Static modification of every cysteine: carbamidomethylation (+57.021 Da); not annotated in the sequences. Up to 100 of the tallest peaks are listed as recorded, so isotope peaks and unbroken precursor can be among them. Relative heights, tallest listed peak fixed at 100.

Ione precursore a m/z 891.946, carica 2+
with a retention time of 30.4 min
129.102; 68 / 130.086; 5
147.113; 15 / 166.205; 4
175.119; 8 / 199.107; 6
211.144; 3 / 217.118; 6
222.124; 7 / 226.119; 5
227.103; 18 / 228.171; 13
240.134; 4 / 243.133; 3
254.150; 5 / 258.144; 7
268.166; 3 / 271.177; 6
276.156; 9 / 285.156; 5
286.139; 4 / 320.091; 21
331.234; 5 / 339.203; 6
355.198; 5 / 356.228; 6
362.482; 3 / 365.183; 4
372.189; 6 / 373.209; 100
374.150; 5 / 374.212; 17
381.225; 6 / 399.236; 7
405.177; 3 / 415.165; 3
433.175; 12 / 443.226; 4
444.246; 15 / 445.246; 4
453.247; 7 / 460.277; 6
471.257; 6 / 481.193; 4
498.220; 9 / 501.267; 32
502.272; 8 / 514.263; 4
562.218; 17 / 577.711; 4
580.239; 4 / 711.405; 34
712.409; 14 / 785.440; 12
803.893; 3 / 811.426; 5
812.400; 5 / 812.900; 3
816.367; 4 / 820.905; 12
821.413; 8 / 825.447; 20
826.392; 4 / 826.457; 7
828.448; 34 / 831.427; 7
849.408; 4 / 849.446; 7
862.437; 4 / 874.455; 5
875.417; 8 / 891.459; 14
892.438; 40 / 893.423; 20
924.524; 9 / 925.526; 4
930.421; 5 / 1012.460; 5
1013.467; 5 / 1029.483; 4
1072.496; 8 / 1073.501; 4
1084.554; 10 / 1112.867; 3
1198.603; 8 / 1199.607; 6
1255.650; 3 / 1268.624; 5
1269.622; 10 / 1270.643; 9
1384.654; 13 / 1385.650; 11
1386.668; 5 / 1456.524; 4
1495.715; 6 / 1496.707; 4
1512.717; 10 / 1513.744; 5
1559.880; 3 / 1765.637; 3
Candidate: (carb)-VKQDANCVNPLGAPEK
Reliability: 0.99
Competing matches: none
Molecular formula: C74H123N23O26S; Calculated monoisotopic mass: 1781.8730 Da; Bonds covered: 13 of 15; From protein: Receptor-type tyrosine-protein phosphatase C (PTPRC, P08575); Residues: 1255-1270; Protein's organism: Homo sapiens; Neutral mass: 1781.877 Da; Residues the ladder does not order: A5-N6, P10-L11
Assigned peaks: 373.209 is y3, 129.102 is y1-H2O, 711.405 is y7, 501.267 is y5, 825.447 is y8, 227.103 is int. PE, 374.212 is y3 isotope, 147.113 is y1, 444.246 is y4, 712.409 is y7 isotope, 1384.654 is y13, 820.905 is y15²⁺, 1385.650 is y13 isotope, 1269.622 is y12, 1512.717 is y14, 1084.554 is y10, 924.524 is y9, 276.156 is y2, 821.413 is y15²⁺ isotope, 502.272 is y5 isotope, 826.457 is y8 isotope, 399.236 is b3, 258.144 is y2-H2O, 372.189 is int. KQD, 271.177 is b2, 381.225 is b3-H2O, 339.203 is int. PLGA, 199.107 is int. PE-CO, 374.150 is int. NCV, 226.119 is int. GAP, 130.086 is y1-NH3, 812.400 is y15-NH3²⁺, 355.198 is y3-H2O, 254.150 is b2-NH3, 443.226 is int. KQDA, 445.246 is y4 isotope, 925.526 is y9 isotope, 514.263 is b4, 211.144 is int. PL, 812.900 is y15-NH3²⁺ isotope, 268.166 is int. PLG

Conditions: In terms of species, the sample is from Homo sapiens. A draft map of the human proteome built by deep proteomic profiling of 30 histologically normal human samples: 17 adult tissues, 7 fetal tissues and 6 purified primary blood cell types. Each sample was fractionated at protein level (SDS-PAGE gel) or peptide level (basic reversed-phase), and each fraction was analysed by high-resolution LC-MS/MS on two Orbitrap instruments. Digestion enzyme: trypsin. Fragmentation used: HCD.